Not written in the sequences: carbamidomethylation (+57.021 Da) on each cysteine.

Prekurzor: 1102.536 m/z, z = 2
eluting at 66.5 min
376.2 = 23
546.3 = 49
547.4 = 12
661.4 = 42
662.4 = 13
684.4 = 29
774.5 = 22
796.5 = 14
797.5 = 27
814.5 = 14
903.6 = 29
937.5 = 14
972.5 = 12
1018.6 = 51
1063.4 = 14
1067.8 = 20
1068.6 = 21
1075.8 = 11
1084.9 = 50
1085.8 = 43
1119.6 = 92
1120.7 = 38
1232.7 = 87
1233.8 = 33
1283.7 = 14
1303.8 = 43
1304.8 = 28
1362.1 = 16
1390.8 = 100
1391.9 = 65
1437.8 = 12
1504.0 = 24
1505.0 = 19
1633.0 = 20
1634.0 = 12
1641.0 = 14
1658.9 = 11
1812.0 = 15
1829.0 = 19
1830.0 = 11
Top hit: QSIQDEISALTDEIDGISNR (prob. 99%)
Modified residues: none
Formula: C90H150N26O38
Calculated mass: 2203.0604 Da
Source protein: Flagellin (hag, P02968)
Precursor neutral mass: 2203.057 Da
Cleavage: one end was not made by the enzyme
Residues whose order the peaks leave open: Q1-D5, G16-I17, S18-R20
Peak labels:
* 376.2 = y3
* 546.3 = y5
* 547.4 = y5 iso1
* 661.4 = y6
* 662.4 = y6 iso1
* 684.4 = b6-NH3
* 774.5 = y7
* 796.5 = b7-H2O
* 797.5 = b7-NH3
* 814.5 = b7
* 903.6 = y8
* 972.5 = b9
* 1018.6 = y9
* 1068.6 = b10-NH3
* 1119.6 = y10
* 1120.7 = y10 iso1
* 1232.7 = y11
* 1233.8 = y11 iso1
* 1283.7 = b12-H2O
* 1303.8 = y12
* 1304.8 = y12 iso1
* 1390.8 = y13
* 1391.9 = y13 iso1
* 1504.0 = y14
* 1505.0 = y14 iso1
* 1633.0 = y15
* 1634.0 = y15 iso1
* 1641.0 = b15-H2O
* 1658.9 = b15
* 1812.0 = b17-NH3
* 1829.0 = b17
* 1830.0 = b17 iso1

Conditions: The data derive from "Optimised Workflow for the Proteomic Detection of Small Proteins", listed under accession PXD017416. Sample source (organism): Bacillus subtilis subsp. subtilis str. 168. Conditions of this sample: strain: 168 trp+; material: cells (intracellular proteins); extract: Arg-C digest; method: LTQ Orbitrap Elite, CID. Fragmentation was done with CID. MS2 resolution: low (0.5 m/z tolerance).